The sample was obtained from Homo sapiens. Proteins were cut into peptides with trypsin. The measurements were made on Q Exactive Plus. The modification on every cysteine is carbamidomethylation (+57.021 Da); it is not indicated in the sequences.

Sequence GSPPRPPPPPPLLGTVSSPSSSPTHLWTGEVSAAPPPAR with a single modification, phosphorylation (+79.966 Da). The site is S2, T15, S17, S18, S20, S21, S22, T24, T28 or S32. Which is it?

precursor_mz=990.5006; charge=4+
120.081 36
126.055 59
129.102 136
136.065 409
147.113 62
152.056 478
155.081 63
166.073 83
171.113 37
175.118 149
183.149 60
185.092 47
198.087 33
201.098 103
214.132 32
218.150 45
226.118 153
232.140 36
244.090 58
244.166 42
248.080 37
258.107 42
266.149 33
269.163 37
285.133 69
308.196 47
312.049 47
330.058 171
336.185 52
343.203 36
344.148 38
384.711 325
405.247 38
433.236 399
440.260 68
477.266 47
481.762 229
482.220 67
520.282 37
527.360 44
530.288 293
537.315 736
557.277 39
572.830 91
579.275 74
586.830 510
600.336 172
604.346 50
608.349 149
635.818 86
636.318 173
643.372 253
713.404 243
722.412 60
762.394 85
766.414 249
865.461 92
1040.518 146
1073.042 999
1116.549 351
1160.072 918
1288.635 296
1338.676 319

The site turns out to be S2: GS[+79.9663]PPRPPPPPPLLGTVSSPSSSPTHLWTGEVSAAPPPAR. Judged by b11^2+ at 579.275, b12^2+ at 635.818 and y26^2+ at 1288.635, the fit is to S2 and not to T15. Checked against b12^2+ at 635.818, y23^2+ at 1160.072 and y26^2+ at 1288.635: S2 fits, no fit for S17. Checked against y22^2+ at 1116.549, y23^2+ at 1160.072 and y26^2+ at 1288.635: S2 fits, no fit for S18.

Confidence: 98%
Marked peaks: 1073.04 is y21^2+, 1160.07 is y23^2+, 537.32 is y5, 586.83 is b12-H3PO4^2+, 433.24 is b9-H3PO4^2+, 1116.55 is y22^2+, 384.71 is b8-H3PO4^2+, 1338.68 is y13, 1288.64 is y26^2+, 530.29 is y15^3+, 643.37 is b13-H3PO4^2+, 766.41 is y8, 481.76 is b10-H3PO4^2+, 175.12 is y1, 608.35 is y6, 865.46 is b9-H3PO4, 635.82 is b12^2+, 762.39 is b15-H2O^2+, 579.28 is b11^2+, 440.26 is y4, 482.22 is b9^2+, 722.41 is b15-H3PO4^2+, 336.19 is b7-H3PO4^2+, 185.09 is int(SP), 308.20 is int(PPL), 477.27 is b5-H3PO4, 405.25 is int(PPPL), 171.11 is int(LG), 520.28 is y5-NH3, 269.16 is y5^2+, 343.20 is y3, 266.15 is int(APP)